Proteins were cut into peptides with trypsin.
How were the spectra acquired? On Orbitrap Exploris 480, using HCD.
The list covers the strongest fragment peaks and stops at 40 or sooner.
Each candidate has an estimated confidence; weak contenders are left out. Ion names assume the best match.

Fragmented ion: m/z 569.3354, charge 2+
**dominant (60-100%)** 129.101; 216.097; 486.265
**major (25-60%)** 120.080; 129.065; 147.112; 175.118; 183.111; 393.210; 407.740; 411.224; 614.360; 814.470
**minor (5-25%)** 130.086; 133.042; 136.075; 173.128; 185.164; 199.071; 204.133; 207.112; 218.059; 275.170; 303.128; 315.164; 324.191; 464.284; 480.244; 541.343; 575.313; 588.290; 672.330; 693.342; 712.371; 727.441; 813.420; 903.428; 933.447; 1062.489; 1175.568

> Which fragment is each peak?
147.112	y1 +K
204.133	y2 +G
275.170	y3 +A
486.265	y5 +PN
614.360	y6 +K
727.441	y7 +L
814.470	y8 +S
407.740	y8^2
464.284	y9^2 +I
324.191	b3 +(pyro)-QVI
411.224	b4 +S
129.101	y1-H2O
130.086	y1-NH3
393.210	b4-H2O
183.111	a2
129.065	internal AG

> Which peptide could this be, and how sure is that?
(pyro)-QVISLKPNAGK
Est. probability: 0.99

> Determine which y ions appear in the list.
y1, y2, y3, y5, y6, y7, y8 and y9.

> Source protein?
MHD domain-containing protein (apm-3, Q20736), residues 278 to 288.

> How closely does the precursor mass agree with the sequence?
A theoretical m/z of 569.3350 puts the error at +0.8 ppm.

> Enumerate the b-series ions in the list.
b3 and b4.